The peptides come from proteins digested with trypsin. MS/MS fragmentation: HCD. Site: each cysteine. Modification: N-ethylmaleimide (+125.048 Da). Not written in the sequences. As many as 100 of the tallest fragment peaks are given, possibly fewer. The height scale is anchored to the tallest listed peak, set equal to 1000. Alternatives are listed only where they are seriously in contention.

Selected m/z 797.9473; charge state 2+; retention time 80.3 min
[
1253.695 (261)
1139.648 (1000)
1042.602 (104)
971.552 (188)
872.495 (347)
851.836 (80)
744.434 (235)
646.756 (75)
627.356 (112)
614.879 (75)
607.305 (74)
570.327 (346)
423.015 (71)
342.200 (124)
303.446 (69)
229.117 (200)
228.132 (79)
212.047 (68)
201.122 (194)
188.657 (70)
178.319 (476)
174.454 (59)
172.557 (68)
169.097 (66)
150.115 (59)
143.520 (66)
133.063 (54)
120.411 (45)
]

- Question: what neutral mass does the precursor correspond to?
  Neutral mass = 2 × (m/z − 1.00728) = 1593.880 Da.

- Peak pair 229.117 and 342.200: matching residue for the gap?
  The match is leucine or isoleucine (L/I): gap 113.083, residue mass 113.084.

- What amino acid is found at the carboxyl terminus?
  R = arginine.

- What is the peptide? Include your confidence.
  DLINPAVQGTLNALR (99%)

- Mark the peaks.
  169.097 internal-PA, 201.122 a2, 228.132 internal-IN, 229.117 b2, 342.200 b3, 570.327 y11²⁺, 607.305 b6-NH3, 627.356 y12²⁺, 744.434 y7, 872.495 y8, 971.552 y9, 1042.602 y10, 1139.648 y11, 1253.695 y12

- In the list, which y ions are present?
  y7, y8, y9, y10, y11 and y12.

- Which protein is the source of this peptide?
  D-lactaldehyde dehydrogenase (Rt10032_c22g6580, A0A511KQD5, Rhodotorula toruloides), residues 379 to 393 (other genes whose proteins hold it: 2).